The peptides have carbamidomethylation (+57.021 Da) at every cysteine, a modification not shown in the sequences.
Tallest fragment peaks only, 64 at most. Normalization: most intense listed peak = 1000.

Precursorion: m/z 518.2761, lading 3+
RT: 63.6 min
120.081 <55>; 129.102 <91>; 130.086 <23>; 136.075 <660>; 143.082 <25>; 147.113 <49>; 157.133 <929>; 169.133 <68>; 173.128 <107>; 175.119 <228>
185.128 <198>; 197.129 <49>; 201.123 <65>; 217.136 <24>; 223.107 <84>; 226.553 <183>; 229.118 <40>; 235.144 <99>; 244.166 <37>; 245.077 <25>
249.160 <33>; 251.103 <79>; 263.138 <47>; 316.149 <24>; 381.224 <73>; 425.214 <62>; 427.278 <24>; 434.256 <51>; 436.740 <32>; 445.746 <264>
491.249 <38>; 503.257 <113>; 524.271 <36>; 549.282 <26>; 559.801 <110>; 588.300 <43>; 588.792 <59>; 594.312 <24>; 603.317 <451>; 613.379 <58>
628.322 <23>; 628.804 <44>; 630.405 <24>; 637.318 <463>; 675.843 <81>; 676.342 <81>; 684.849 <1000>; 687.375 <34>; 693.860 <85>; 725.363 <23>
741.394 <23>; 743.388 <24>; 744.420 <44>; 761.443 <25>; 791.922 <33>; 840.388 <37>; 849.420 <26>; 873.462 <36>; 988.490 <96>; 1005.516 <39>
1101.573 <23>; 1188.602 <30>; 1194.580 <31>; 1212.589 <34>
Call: AIYSIDEMSVIRR
Confidence: 99%
PTMs: none | Formula: C67H113N19O21S | Intensity explained: 72% | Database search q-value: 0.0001 | Order not shown by the fragments: S9-R12
Matched peaks: 175.119 is y1 | 630.405 is y5 | 761.443 is y6 | 381.224 is y6²⁺ | 445.746 is y7²⁺ | 1005.516 is y8 | 503.257 is y8²⁺ | 559.801 is y9²⁺ | 603.317 is y10²⁺ | 684.849 is y11²⁺ | 741.394 is y12²⁺ | 185.128 is b2 | 427.278 is y3-NH3 | 613.379 is y5-NH3 | 744.420 is y6-NH3 | 873.462 is y7-NH3 | 436.740 is y7-H2O²⁺ | 988.490 is y8-NH3 | 1101.573 is y9-NH3 | 1188.602 is y10-NH3 | 594.312 is y10-H2O²⁺ | 675.843 is y11-H2O²⁺ | 676.342 is y11-NH3²⁺ | 157.133 is a2 | 173.128 is SI-CO internal | 201.123 is SI internal | 223.107 is YS-CO internal | 229.118 is ID internal | 245.077 is DE internal | 251.103 is YS internal | 316.149 is SID internal | 136.075 is immonium Y

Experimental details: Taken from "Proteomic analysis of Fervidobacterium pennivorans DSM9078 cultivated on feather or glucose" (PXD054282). The material is from Fervidobacterium pennivorans DSM 9078. The peptides result from digestion with trypsin. Instrument: Orbitrap Exploris 480.